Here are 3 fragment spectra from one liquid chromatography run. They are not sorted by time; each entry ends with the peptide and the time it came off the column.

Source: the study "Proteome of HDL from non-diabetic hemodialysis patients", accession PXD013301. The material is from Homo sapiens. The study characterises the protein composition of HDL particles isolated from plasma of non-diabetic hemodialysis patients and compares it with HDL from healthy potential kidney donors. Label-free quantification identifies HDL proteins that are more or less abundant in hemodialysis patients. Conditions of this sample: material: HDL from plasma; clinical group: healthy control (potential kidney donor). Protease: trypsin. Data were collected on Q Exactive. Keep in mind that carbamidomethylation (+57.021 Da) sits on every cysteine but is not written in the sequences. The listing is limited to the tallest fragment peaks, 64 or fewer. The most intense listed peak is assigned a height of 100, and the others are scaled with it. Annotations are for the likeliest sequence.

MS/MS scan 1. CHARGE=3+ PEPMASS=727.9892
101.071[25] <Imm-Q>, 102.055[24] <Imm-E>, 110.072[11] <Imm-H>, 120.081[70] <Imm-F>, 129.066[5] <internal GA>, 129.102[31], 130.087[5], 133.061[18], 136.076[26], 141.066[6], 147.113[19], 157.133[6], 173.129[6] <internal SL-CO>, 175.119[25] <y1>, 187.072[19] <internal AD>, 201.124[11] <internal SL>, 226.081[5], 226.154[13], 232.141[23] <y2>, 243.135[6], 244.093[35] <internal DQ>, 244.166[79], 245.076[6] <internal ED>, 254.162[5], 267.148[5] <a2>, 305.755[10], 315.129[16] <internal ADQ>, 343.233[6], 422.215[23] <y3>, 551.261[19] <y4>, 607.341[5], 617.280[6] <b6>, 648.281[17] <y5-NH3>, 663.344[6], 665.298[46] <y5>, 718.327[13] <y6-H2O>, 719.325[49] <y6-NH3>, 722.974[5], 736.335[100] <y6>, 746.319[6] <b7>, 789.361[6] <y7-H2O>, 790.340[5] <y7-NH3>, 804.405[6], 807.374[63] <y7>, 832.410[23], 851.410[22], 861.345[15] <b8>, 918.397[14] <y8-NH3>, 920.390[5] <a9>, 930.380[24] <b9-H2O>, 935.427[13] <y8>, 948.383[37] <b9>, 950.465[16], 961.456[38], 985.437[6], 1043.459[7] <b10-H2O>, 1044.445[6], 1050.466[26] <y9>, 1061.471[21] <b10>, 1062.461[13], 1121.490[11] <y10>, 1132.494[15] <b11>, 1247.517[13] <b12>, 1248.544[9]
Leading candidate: FFGHGAEDSLADQAANEW(kyn)GR
Est. probability: 90%
RT (min): 33.3

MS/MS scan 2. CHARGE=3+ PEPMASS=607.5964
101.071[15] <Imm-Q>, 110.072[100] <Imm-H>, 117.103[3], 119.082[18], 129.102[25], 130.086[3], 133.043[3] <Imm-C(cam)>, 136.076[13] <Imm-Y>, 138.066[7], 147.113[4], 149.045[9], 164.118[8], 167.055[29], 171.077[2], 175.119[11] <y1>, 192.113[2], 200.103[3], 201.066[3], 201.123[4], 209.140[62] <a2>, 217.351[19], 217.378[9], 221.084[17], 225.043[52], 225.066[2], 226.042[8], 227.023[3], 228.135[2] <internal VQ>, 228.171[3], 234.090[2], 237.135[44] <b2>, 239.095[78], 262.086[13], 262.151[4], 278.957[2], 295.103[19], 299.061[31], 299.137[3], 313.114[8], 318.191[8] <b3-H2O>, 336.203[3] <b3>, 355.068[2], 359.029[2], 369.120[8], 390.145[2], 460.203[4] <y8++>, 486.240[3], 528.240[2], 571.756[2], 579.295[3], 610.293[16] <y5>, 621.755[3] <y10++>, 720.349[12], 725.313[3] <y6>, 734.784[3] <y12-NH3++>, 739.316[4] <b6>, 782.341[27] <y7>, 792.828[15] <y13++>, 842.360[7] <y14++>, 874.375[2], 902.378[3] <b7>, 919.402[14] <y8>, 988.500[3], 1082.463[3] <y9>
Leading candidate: HVVQDCYHGDGQSYR
Est. probability: 99%
RT (min): 17.4

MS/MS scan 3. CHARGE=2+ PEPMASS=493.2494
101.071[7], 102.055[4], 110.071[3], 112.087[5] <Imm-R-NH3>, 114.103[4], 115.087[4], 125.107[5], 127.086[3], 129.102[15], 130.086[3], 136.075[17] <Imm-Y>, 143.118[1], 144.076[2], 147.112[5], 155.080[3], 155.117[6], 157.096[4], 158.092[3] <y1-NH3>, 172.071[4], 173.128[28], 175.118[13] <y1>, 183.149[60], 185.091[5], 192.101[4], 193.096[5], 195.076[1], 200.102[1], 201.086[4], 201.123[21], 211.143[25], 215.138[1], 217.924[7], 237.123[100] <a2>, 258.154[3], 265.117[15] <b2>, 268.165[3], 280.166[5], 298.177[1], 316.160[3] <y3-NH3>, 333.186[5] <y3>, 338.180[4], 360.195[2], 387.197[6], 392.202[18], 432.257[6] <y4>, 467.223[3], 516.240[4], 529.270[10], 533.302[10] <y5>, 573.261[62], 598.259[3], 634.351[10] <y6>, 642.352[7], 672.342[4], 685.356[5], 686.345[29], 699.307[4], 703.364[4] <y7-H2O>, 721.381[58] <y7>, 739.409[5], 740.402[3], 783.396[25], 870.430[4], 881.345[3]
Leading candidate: TYSTTVTGR
Est. probability: 99%
RT (min): 18.9